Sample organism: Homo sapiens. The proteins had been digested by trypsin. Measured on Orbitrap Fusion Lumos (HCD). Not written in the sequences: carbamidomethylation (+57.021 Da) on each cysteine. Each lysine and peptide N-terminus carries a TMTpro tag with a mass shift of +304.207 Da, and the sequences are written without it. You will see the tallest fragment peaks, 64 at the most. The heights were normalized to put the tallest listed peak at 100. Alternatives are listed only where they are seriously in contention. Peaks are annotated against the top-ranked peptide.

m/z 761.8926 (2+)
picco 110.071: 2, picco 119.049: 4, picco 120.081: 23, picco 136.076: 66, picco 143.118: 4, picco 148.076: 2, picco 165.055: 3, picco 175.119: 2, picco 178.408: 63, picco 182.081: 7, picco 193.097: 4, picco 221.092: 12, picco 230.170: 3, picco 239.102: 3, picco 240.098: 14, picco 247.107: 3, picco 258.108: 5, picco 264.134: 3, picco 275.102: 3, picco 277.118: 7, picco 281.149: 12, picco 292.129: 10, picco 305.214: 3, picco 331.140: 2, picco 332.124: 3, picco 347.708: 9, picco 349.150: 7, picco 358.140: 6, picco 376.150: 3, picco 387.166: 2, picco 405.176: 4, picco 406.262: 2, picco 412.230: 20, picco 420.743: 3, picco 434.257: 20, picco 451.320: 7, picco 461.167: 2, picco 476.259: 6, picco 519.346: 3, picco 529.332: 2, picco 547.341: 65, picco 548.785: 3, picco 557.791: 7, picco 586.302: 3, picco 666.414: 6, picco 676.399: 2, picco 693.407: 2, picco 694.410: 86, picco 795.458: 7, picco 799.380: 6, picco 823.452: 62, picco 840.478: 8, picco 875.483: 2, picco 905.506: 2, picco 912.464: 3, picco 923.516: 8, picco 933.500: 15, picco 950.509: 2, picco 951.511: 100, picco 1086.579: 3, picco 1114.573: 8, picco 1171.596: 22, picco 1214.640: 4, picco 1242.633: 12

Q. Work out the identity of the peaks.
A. 182.08 is y1 +Y, 281.15 is y2 +V, 434.26 is b1 +E, 547.34 is b2 +L, 694.41 is b3 +F, 823.45 is b4 +E, 951.51 is b5 +Q, 1114.57 is b6 +Y, 1171.60 is b7 +G, 1242.63 is b8 +A, 529.33 is b2-H2O, 676.40 is b3-H2O, 933.50 is b5-H2O, 406.26 is a1, 519.35 is a2, 666.41 is a3, 795.46 is a4, 923.52 is a5, 1086.58 is a6, 1214.64 is a8, 193.10 is YG-CO internal, 221.09 is YG internal, 240.10 is EQ-H2O internal, 258.11 is EQ internal, 264.13 is QY-CO internal, 277.12 is FE internal, 292.13 is QY internal, 349.15 is QYG internal, 387.17 is FEQ-H2O internal, 405.18 is FEQ internal, 120.08 is imm F, 136.08 is imm Y, 305.21 is intact tag

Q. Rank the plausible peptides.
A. ELFEQYGAVY
Estimated probability: 0.99
Close rivals: none

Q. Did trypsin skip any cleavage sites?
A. Count: 0.